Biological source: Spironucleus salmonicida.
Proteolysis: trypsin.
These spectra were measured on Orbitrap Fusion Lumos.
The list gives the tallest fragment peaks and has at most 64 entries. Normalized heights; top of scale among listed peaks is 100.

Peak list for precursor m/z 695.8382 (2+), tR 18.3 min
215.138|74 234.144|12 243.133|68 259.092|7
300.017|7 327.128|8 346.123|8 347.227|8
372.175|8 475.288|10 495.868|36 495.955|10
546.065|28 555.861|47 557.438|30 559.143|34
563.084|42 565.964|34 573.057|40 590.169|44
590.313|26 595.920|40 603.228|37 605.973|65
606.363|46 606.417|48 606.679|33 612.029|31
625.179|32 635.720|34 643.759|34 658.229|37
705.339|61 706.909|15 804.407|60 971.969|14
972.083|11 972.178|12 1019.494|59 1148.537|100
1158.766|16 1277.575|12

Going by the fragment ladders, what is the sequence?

From precursor m/z 695.8382 and charge 2+, the neutral mass comes to 1389.662 Da.

The y series is read from the C-terminus and starts from water plus a proton (19.018):
y2 234.144: +215.126 = maybe K + S; order not shown
y3 347.227: +113.083 = L/I
y4 475.288: +128.061 = Q
y5 590.313: +115.025 = D
y6 705.339: +115.026 = D
y7 804.407: +99.068 = V
y9 1019.494: +215.087 = maybe N + T, or Q + S; order not shown
y10 1148.537: +129.043 = E
y11 1277.575: +129.038 = E
Beyond the last y ion, up to the whole peptide (MH+): 113.09 = L/I

b series (read from the N-terminus; start 1.007, a proton):
b2 243.133: +242.126 = maybe E + L/I, or K + N; order not shown
b3 372.175: +129.042 = E

These singly charged ions give only part of the sequence: LEE[215.087 Da]VDDQL[215.126 Da]. Each L may be isoleucine.

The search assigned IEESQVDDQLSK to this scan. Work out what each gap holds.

215.087: SQ, 215.091 by calculation
215.126: SK, 215.127 by calculation
The whole peptide comes to 1389.662 Da, against 1389.662 measured.

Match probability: 99%
Matched peaks: 234.144 [y2]; 347.227 [y3]; 475.288 [y4]; 590.313 [y5]; 705.339 [y6]; 804.407 [y7]; 1019.494 [y9]; 1148.537 [y10]; 1277.575 [y11]; 243.133 [b2]; 372.175 [b3]; 215.138 [a2]; 346.123 [int EES]